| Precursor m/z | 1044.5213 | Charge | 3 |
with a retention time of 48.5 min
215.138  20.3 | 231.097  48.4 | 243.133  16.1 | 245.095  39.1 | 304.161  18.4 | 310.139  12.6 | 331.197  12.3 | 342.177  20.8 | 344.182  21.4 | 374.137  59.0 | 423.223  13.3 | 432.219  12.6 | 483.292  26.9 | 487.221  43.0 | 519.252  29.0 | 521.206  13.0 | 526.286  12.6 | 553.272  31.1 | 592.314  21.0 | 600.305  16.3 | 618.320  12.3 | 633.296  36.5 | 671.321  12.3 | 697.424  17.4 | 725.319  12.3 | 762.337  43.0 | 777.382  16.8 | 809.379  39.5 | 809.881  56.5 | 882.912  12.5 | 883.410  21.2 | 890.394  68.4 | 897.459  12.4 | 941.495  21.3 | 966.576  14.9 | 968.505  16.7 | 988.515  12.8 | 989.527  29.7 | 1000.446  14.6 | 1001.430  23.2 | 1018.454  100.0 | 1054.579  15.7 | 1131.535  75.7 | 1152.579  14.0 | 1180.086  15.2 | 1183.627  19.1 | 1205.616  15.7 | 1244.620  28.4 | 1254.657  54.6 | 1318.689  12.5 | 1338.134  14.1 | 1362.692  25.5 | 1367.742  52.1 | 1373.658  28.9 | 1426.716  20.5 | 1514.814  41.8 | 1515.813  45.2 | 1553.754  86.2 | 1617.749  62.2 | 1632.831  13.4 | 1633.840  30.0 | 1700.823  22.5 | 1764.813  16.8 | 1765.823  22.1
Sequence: TGKPVTLDELQ[Deamidated]AIFPM[Oxidation]ELIQQENSQER
Estimated probability: 95%
Other possibilities: n/a
Theoretical neutral mass: 3130.5492 Da | Explained intensity: 76% | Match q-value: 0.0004 | Protein's organism: Acetivibrio thermocellus | Residues the ladder does not order: T1-V5, T6-L7, D8-E9, P15-M16, E26-R27
Peak assignments: y8 (1018.454); y13-CH4SO (1553.754); y9 (1131.535); y7 (890.394); y13 (1617.749); internal PM[Oxidation]E (374.137); y13++ iso1 (809.881); b12 (1254.657); b13 (1367.742); b14 iso1 (1515.813); internal PM[Oxidation]EL (487.221); y6 (762.337); b14 (1514.814); y13++ (809.379); internal PM[Oxidation] (245.095); y5 (633.296); y4 (519.252); y11 (1373.658); y10 (1244.620); b5 (483.292); y8-NH3 (1001.430); y14-CH4SO (1700.823); y14 iso1 (1765.823); b9 (941.495); y14++ iso1 (883.410); b11++ (592.314); internal TL (215.138); b11 (1183.627); y2 (304.161); b7 (697.424); y13-CH4SO++ (777.382); y14 (1764.813); internal PM[Oxidation]ELI (600.305); internal EL (243.133); b10 (1054.579); y8-H2O (1000.446); internal FPM[Oxidation]E (521.206); y3 (432.219); internal PVTLD (526.286); y14++ (882.912)

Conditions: Recorded for this sample: organism: SEM1b microbial consortium (Ruminiclostridium thermocellum, Coprothermobacter proteolyticus, Methanothermobacter thermautotrophicus and others); material: cells from culture; medium: spruce cellulose medium; time: 13 h. The proteins had been digested by trypsin. Instrument: Q Exactive; fragmentation: HCD.